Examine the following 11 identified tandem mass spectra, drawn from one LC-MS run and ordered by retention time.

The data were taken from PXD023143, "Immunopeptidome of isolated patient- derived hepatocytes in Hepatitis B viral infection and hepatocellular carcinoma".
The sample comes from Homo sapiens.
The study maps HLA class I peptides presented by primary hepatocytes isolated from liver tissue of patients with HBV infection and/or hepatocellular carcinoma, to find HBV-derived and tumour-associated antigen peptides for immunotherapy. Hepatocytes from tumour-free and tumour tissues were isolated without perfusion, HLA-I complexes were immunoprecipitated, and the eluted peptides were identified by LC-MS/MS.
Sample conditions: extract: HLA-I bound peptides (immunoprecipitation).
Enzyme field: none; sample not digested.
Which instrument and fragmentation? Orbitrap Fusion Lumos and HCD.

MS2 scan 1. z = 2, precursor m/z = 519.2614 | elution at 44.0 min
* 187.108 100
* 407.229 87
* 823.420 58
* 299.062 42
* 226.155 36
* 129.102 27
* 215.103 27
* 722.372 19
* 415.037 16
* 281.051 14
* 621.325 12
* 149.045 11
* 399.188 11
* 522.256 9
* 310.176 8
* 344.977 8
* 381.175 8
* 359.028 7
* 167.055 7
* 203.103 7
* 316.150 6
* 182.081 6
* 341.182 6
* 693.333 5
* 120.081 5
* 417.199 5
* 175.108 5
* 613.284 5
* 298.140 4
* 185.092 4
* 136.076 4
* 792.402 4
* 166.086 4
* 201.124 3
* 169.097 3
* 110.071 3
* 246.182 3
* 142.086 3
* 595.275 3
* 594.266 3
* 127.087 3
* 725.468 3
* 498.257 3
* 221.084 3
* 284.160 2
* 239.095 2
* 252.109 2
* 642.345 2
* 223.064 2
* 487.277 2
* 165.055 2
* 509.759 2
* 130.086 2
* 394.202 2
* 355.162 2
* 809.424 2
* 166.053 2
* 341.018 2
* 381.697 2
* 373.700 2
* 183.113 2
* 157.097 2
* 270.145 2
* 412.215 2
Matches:
  DVTTVDPKY [confident, 99%]
Identified fragments:
immonium Y: 136.076
int(TT-28): 175.108
y1: 182.081
int(VT-18): 183.113
int(TT-18): 185.092
a2: 187.108
int(VT): 201.124
int(TT): 203.103
b2: 215.103
int(PK): 226.155
b3-18: 298.140
y2: 310.176
b3: 316.150
int(DPK): 341.182
b4-18: 399.188
y3: 407.229
y7(2+): 412.215
b4: 417.199
b5-18: 498.257
y4: 522.256
b6-18: 613.284
y5: 621.325
y6: 722.372
y7: 823.420

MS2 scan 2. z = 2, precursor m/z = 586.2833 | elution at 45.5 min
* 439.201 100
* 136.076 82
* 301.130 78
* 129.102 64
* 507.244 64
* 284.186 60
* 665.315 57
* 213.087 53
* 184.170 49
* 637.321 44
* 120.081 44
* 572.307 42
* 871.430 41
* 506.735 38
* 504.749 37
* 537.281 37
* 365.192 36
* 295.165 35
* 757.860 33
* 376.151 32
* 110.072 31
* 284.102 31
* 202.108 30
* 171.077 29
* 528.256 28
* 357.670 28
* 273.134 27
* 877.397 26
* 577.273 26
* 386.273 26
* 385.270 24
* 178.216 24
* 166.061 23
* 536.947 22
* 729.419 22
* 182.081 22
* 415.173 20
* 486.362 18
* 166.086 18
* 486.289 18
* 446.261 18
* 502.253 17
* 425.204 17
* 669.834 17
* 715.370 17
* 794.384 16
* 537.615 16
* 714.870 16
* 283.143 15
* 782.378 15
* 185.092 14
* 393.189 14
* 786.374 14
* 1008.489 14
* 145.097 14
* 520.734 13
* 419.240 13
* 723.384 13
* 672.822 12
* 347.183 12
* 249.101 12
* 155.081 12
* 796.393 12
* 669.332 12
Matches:
  YHNLHPDYI [confident, 99%]
Identified fragments:
immonium H: 110.072
immonium Y: 136.076
a2: 273.134
y2: 295.165
b2: 301.130
int(HNL): 365.192
int(PDY): 376.151
b3: 415.173
b7(2+): 439.201
int(HNLH): 502.253
y8(2+): 504.749
y4: 507.244
b8(2+): 520.734
b4: 528.256
prec-18(2+): 577.273
a5: 637.321
b5: 665.315
y7: 871.430
b7: 877.397
y8: 1008.489

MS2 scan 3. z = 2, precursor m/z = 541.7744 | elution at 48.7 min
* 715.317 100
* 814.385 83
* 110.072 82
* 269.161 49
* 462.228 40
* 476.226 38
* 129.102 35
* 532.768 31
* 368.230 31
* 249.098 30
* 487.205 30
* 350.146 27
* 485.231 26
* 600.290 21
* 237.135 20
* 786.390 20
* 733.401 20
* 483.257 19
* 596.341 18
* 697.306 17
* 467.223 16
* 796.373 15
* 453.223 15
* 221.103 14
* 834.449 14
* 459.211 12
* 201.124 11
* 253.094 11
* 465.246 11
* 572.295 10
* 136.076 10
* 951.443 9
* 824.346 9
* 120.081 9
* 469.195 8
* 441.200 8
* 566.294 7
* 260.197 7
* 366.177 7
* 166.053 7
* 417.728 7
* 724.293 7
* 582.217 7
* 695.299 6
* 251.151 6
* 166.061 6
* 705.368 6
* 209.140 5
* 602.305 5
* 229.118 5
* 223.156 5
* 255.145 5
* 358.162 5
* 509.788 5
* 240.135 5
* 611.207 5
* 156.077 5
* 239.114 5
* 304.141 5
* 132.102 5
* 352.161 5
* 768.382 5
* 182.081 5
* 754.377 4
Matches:
  (-17.03)-QHTHIDVHI [confident, 99%]
Identified fragments:
immonium H: 110.072
y1: 132.102
int(ID-28): 201.124
int(VH-28): 209.140
a2: 221.103
int(ID): 229.118
int(VH): 237.135
int(HT): 239.114
b2: 249.098
y2-18: 251.151
y2: 269.161
b3: 350.146
int(DVH): 352.161
b6(2+): 358.162
int(HID): 366.177
y3: 368.230
y7(2+): 417.728
a4: 459.211
y4-18: 465.246
b8-18(2+): 467.223
b4-18: 469.195
b8(2+): 476.226
y4: 483.257
b4: 487.205
prec-18(2+): 532.768
a5: 572.295
y5: 596.341
b5: 600.290
b6-18: 697.306
b6: 715.317
y6: 733.401
a7: 786.390
b7-18: 796.373
b7: 814.385
y7: 834.449
b8: 951.443

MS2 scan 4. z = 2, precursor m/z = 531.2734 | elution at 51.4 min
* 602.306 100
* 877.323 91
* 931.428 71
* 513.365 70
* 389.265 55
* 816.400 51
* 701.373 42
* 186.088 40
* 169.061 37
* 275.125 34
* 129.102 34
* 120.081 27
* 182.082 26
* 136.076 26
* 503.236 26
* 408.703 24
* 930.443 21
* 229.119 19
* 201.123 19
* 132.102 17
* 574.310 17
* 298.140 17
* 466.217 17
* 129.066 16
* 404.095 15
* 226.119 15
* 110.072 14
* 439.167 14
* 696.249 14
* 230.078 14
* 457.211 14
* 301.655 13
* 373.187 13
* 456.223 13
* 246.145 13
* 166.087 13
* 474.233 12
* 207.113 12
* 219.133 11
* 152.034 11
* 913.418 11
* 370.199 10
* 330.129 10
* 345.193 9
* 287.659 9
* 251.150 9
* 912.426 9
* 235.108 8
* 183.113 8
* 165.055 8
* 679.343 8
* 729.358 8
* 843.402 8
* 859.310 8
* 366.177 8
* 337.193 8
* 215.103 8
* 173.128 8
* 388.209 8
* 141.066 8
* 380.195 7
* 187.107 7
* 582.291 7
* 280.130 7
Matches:
  HHLDVVDNL [confident, 99%]
Identified fragments:
immonium H: 110.072
y1: 132.102
y2-17: 229.119
y2: 246.145
b2: 275.125
b5(2+): 301.655
int(HLD): 366.177
b3-18: 370.199
b3: 388.209
b7(2+): 408.703
b8-17(2+): 457.211
b4: 503.236
a5: 574.310
b5: 602.306
b6: 701.373
b7: 816.400
b8-18: 912.426
b8-17: 913.418
b8: 930.443

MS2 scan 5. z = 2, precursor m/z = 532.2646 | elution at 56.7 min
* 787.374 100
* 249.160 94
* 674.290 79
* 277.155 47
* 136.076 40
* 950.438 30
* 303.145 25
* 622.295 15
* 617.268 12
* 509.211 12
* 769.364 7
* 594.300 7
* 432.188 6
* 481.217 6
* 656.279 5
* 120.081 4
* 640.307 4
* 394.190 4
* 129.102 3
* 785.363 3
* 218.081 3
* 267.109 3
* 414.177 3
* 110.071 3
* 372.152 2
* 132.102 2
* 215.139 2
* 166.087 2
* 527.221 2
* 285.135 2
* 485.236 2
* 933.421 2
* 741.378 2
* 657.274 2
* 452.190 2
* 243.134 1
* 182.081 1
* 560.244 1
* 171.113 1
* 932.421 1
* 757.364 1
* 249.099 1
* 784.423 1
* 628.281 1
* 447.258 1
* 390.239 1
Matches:
  IYIGGQEHF [confident, 99%]
Identified fragments:
immonium H: 110.071
immonium F: 120.081
immonium Y: 136.076
y1: 166.087
int(IG): 171.113
int(EH-18): 249.099
a2: 249.160
int(EH): 267.109
b2: 277.155
y2-18: 285.135
y2: 303.145
int(GGQE): 372.152
b3: 390.239
y7(2+): 394.190
y3-18: 414.177
y3: 432.188
b4: 447.258
int(GQEH): 452.190
y4: 560.244
y5: 617.268
y6-18: 656.279
y6: 674.290
y7-18: 769.364
y7: 787.374
y8-18: 932.421
y8: 950.438

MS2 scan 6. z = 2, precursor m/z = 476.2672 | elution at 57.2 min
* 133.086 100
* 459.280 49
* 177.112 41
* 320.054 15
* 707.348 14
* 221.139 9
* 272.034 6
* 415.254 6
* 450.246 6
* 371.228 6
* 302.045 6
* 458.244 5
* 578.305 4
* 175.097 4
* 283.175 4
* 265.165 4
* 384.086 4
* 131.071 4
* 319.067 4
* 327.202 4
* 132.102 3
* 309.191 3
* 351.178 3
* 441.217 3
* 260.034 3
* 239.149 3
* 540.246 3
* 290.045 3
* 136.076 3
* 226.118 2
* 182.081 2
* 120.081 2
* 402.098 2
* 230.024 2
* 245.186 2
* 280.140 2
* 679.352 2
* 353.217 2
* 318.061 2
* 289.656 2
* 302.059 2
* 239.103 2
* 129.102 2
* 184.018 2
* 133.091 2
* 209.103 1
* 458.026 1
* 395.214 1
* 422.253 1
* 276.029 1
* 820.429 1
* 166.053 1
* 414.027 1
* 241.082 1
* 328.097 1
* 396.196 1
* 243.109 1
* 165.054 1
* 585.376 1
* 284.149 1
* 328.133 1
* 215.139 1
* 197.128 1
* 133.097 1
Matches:
  AHAAVQELL [probable, 90%]
Identified fragments:
y1: 132.102
b2: 209.103
y2: 245.186
b3: 280.140
b6(2+): 289.656
b4: 351.178
a5: 422.253
b5: 450.246
b6: 578.305
a7: 679.352
b7: 707.348
b8: 820.429

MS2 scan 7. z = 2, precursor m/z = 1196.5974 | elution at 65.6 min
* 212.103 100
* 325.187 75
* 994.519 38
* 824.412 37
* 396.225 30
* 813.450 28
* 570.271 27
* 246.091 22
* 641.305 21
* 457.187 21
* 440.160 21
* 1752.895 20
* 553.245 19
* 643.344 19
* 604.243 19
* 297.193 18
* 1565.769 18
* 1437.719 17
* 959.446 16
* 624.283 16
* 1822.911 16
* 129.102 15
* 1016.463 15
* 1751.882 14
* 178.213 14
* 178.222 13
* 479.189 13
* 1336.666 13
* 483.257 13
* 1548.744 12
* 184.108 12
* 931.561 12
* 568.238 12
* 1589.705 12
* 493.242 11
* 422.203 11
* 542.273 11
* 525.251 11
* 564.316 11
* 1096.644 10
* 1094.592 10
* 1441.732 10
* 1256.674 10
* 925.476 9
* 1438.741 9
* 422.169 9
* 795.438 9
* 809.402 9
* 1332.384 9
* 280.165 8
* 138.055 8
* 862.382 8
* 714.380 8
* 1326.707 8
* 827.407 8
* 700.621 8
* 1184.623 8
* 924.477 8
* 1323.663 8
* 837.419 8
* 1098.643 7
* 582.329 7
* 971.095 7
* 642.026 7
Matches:
  MNPNIASVQTNEVGLKQADTVY [probable, 90%]
Identified fragments:
b2: 246.091
int(PNI): 325.187
int(PNIA): 396.225
b4-17: 440.160
b4: 457.187
int(PNIAS): 483.257
a5: 542.273
b5-17: 553.245
b5: 570.271
b6-17: 624.283
b6: 641.305
b8-18: 809.402
y7: 824.412
b8: 827.407
y9: 994.519
y12: 1336.666
y13: 1437.719
y14-17: 1548.744
y14: 1565.769
y16: 1751.882
y16 iso1: 1752.895
y17: 1822.911

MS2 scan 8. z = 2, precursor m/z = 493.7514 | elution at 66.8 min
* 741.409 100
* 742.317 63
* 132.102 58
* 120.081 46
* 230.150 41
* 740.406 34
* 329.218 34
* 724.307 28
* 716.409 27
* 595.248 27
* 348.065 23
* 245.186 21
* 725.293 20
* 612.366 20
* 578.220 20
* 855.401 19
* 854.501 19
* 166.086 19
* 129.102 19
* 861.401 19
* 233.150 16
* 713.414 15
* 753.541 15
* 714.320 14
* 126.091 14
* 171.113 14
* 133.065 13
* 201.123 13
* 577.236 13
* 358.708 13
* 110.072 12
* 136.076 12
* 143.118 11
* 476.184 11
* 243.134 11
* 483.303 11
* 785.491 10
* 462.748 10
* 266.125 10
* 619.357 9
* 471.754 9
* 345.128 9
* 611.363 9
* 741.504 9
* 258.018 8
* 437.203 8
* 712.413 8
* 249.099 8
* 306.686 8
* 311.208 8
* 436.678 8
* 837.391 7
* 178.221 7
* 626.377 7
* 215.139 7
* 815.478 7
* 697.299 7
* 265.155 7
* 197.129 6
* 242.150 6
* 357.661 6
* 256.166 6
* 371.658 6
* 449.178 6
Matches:
  QHAEEFLI [probable, 95%]
Identified fragments:
immonium H: 110.072
immonium F: 120.081
y1: 132.102
y2: 245.186
b2-17: 249.099
b2: 266.125
b6(2+): 371.658
b4-17: 449.178
b5-18: 577.236
b5-17: 578.220
b5: 595.248
a6: 714.320
b6-18: 724.307
b6-17: 725.293
b6: 742.317
b7-18: 837.391
b7: 855.401

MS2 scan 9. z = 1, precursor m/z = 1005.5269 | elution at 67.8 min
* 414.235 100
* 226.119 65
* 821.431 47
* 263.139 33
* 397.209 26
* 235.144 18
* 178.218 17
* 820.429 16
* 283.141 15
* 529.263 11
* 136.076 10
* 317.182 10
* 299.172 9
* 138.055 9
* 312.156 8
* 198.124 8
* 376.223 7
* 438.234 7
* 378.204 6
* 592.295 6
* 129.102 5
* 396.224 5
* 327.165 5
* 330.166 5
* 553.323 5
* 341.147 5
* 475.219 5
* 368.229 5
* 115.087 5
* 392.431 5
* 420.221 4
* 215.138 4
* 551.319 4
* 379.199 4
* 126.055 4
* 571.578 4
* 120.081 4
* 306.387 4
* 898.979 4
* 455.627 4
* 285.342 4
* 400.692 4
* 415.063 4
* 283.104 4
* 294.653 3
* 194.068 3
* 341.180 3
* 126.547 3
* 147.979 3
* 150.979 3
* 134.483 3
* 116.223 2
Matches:
  VYLTDPQGL [confident, 99%]
Identified fragments:
immonium Y: 136.076
a2: 235.144
b2: 263.139
int(PQG): 283.141
y3-18: 299.172
int(LTD-18): 312.156
y3: 317.182
int(LTD): 330.166
int(DPQ): 341.147
b3: 376.223
int(YLT): 378.204
y4-18: 396.224
y4-17: 397.209
y4: 414.235
y5: 529.263
b5: 592.295

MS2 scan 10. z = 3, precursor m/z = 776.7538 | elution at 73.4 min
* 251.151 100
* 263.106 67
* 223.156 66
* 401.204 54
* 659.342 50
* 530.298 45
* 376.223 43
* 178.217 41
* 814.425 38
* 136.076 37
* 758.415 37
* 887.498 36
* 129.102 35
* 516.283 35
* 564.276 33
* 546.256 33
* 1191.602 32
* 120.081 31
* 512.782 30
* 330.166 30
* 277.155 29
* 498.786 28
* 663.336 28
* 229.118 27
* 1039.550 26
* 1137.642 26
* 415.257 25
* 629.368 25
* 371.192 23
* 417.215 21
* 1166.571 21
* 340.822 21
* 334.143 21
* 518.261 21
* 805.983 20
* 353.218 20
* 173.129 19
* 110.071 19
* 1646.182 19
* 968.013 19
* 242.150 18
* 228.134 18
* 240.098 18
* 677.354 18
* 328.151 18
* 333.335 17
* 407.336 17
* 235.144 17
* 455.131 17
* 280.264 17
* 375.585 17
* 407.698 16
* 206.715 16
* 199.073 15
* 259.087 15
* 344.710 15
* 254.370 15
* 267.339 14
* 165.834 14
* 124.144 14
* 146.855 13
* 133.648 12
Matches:
  HLPTLDHPIIPADYVAIKAPM(+15.99) [probable, 90%]
Identified fragments:
immonium H: 110.071
immonium Y: 136.076
a2: 223.156
b2: 251.151
y2: 263.106
int(TLD): 330.166
y3: 334.143
b9(2+): 512.782
int(PADYV): 546.256
int(PTLDH): 564.276
b6-18: 659.342
b6: 677.354
b7: 814.425
y19(2+): 1039.550
b10: 1137.642
y11: 1191.602

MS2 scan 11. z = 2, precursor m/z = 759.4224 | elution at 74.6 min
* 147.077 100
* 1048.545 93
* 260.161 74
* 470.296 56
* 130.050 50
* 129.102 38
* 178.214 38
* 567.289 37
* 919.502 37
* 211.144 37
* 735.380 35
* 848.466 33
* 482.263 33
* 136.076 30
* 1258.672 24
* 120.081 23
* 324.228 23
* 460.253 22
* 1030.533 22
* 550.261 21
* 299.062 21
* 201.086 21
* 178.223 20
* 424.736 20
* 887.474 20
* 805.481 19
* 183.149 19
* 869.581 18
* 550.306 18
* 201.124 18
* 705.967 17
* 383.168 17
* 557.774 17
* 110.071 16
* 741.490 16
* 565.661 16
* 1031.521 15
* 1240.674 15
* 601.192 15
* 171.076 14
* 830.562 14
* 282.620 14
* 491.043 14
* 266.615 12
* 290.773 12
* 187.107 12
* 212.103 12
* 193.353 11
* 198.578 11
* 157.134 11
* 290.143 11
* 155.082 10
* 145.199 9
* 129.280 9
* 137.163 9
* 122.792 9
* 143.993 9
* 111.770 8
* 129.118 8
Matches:
  IAGGPGNPALAEPLIQ [probable, 90%]
Identified fragments:
y1-17: 130.050
y1: 147.077
int(GP): 155.082
a2: 157.134
int(PL-28): 183.149
int(AE): 201.086
int(PL): 211.144
int(NP): 212.103
y2: 260.161
int(PLI): 324.228
y4: 470.296
int(PALAE): 482.263
b7-17: 550.261
b7: 567.289
b9: 735.380
b10: 848.466
b11: 919.502
b12-18: 1030.533
b12-17: 1031.521
b12: 1048.545
b14-18: 1240.674
b14: 1258.672